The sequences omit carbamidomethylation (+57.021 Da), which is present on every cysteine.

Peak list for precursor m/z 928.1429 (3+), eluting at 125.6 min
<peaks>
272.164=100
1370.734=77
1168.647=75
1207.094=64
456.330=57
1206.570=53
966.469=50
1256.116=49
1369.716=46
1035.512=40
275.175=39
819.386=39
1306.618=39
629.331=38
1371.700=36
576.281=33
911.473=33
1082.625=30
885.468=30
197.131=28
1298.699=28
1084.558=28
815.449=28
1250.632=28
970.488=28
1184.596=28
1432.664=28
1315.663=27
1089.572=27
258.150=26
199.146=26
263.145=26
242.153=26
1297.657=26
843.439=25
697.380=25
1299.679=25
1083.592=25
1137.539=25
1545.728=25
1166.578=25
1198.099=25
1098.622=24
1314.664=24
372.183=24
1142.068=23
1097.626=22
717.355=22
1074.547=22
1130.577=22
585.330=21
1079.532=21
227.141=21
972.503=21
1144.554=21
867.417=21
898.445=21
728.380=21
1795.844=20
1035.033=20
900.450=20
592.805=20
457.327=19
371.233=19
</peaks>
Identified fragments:
b3	272.16
y21++	1206.57
y9	966.47
y22++	1256.12
y2	275.18
y8	819.39
y19++	1084.56
y13	1432.66
y2-NH3	258.15
y14	1545.73
y11	1166.58
y3-H2O	372.18
y20++	1142.07
b21-H2O++	1130.58
y10	1079.53
y16++	898.45
y18++	1035.03
b4	371.23
Possible peptides: {"TAVVEDVSWHLLHESLFGSVADDQK": "very strong"}
Modified residues: none; Precursor mass error: +16.5 ppm; Bonds covered: 13 of 24; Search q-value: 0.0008; Residues whose order the peaks leave open: T1-V3, S8-W9, H10-L11, H13-E14, G18-D23, Q24-K25

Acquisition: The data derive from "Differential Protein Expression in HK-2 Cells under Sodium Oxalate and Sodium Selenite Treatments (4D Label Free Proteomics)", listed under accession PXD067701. The specimen is from Homo sapiens. Sample details: strain: HK-2; material: cells; treatment: sodium oxalate. The protein sample was treated with trypsin for digestion. Instrument and fragmentation method: Q Exactive, HCD.